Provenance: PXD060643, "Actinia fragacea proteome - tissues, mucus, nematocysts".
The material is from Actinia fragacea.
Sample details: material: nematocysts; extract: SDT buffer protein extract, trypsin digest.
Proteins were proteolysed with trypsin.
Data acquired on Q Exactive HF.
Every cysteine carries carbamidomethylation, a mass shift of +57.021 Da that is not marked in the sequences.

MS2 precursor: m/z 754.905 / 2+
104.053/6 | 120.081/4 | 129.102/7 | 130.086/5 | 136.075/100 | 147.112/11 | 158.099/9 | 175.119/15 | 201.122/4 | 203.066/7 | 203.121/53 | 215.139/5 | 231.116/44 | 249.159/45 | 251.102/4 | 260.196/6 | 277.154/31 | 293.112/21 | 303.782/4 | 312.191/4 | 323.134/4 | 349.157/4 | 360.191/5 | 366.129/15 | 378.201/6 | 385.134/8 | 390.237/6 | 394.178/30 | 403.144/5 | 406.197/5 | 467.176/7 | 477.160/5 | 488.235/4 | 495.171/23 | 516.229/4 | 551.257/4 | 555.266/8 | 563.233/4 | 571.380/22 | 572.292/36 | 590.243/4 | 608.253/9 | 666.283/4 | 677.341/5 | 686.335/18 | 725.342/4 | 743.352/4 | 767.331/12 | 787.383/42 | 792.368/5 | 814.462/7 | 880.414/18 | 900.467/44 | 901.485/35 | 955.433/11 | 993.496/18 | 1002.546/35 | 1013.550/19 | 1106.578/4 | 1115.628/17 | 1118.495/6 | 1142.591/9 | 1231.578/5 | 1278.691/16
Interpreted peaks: 147.112: y1, 260.196: y2, 571.380: y5, 814.462: y7, 1002.546: y9, 1115.628: y10, 1278.691: y11, 231.116: b2, 394.178: b3, 129.102: y1-H2O, 130.086: y1-NH3, 203.121: a2, 215.139: int. LT, 312.191: int. PTI, 360.191: int. YLT-H2O, 378.201: int. YLT, 104.053: M immonium, 136.075: Y immonium
Putative IDs: {"MVYLTSNEPTIIK": 0.99}
Calculated mass: 1507.7956 Da | Explained intensity: 40% | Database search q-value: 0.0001 | Measured neutral mass: 1507.795 Da
Likely interfering peptide: LYLYYDGESVTGK/2 at m/z 754.37, with 277.154: b2, 390.237: b3, 677.341: y7, 792.368: y8, 955.433: y9, 1118.495: y10, 1231.578: y11